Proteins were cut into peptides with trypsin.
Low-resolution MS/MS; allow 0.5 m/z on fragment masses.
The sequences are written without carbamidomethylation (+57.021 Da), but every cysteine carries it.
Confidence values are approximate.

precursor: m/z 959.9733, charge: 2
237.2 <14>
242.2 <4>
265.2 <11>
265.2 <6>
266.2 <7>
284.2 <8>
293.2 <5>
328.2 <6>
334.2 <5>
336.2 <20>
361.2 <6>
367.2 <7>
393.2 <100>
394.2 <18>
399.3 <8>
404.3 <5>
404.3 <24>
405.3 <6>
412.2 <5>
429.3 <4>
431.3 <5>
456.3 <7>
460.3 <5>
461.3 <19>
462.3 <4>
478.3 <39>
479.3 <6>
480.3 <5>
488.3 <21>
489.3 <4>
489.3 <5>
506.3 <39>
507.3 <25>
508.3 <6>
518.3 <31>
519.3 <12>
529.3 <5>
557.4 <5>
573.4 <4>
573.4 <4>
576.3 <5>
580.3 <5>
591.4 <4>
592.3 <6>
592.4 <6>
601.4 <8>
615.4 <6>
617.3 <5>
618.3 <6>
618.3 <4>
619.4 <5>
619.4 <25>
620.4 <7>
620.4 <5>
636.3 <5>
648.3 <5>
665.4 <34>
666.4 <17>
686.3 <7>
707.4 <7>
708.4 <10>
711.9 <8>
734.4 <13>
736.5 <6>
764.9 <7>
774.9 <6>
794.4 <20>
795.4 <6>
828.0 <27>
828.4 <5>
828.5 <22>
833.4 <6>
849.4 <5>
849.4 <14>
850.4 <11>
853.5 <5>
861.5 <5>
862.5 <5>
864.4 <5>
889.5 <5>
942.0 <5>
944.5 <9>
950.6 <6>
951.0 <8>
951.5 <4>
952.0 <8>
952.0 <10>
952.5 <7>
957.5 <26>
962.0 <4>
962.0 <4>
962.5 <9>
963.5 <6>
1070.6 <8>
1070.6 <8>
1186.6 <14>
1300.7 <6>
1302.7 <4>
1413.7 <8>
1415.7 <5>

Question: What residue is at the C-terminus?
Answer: Lysine, written K.

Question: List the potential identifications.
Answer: TYAGILDDLYEFNSGIK
Posterior probability: 0.99

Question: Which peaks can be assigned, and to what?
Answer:
404.3 y4
518.3 y5
665.4 y6
794.4 y7
957.5 y8
1070.6 y9
1300.7 y11
1413.7 y12
707.4 y12++
828.0 y15++
265.2 b2
336.2 b3
393.2 b4
506.3 b5
619.4 b6
734.4 b7
849.4 b8
962.5 b9
242.2 y2-H2O
648.3 y6-NH3
488.3 b5-H2O
601.4 b6-H2O
944.5 b9-H2O
237.2 a2
478.3 a5
591.4 a6
951.0 precursor-H2O++
394.2 b4 isotope
405.3 y4 isotope
519.3 y5 isotope
620.4 b6 isotope
666.4 y6 isotope
795.4 y7 isotope
963.5 b9 isotope

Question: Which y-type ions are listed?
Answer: y4, y5, y6, y7, y8, y9, y11, y12 and y15.

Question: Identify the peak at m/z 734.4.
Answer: Identity of m/z 734.4: b7 - the first 7 residues (TYAGILD), charge 1+.